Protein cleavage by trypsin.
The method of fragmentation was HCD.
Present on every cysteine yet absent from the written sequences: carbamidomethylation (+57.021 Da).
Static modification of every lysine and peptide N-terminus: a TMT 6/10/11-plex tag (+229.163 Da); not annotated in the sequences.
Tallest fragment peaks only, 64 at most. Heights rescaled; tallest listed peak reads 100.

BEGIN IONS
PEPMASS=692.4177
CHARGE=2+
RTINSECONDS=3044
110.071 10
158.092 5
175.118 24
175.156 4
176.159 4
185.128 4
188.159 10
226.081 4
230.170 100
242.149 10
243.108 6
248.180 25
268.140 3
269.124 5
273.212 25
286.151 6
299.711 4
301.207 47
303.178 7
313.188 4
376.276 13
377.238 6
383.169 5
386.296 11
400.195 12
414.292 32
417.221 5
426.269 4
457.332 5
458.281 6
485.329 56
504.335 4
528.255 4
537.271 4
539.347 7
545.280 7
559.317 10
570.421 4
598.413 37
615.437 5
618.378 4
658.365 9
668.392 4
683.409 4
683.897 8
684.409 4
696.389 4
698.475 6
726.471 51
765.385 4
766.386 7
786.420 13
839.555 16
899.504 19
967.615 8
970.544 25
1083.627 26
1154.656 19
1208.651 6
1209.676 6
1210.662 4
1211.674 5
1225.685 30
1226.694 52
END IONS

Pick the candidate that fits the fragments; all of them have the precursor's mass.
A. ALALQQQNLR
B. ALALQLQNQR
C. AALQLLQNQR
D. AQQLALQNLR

B, sequence ALALQLQNQR. Tally of matched b and y ions: 11 for A, 16 for B, 12 for C and 3 for D.

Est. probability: 99%
Fragment assignments: 158.092 is y1-NH3 | 175.118 is y1 | 185.128 is int. LA | 230.170 is cleaved tag | 242.149 is int. LQ | 243.108 is int. QN | 273.212 is a1 | 286.151 is y2-NH3 | 301.207 is b1 | 303.178 is y2 | 313.188 is int. ALQ | 386.296 is a2 | 400.195 is y3-NH3 | 414.292 is b2 | 417.221 is y3 | 426.269 is int. LALQ | 457.332 is a3 | 485.329 is b3 | 528.255 is y4-NH3 | 545.280 is y4 | 570.421 is a4 | 598.413 is b4 | 658.365 is y5 | 683.409 is p-H2O^2+ | 683.897 is p-NH3^2+ | 698.475 is a5 | 726.471 is b5 | 786.420 is y6 | 839.555 is b6 | 899.504 is y7 | 967.615 is b7 | 970.544 is y8 | 1083.627 is y9